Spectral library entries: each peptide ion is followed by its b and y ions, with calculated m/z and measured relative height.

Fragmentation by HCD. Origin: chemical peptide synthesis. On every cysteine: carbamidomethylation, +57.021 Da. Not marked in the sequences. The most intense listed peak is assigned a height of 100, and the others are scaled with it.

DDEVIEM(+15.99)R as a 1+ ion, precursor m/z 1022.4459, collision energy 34
175.119 65 y1+
231.061 15 b2+
322.154 32 y2+
360.104 92 b3+
459.172 100 b4+
572.256 26 b5+
663.349 8 y5+
701.299 13 b6+
792.392 26 y6+

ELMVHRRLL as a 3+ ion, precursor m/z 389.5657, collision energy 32
132.102 4 y1+
279.198 2 y4++
347.727 29 y5++
397.261 57 y6++
401.287 3 y3+
462.782 100 y7++
518.298 2 b8++
519.324 12 y8++

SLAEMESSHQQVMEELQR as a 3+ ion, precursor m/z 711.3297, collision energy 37
175.119 32 y1+
201.123 100 b2+
272.160 27 b3+
303.178 10 y2+
401.203 8 b4+
416.262 25 y3+
545.304 26 y4+
649.320 22 y10++
674.347 30 y5+
692.836 9 y11++
736.352 14 y12++
800.873 9 y13++
805.387 71 y6+
866.393 25 y14++
904.456 42 y7+
930.914 11 y15++
966.433 27 y16++
1032.514 60 y8+
1160.573 59 y9+
1297.632 14 y10+
1384.664 8 y11+
1471.696 9 y12+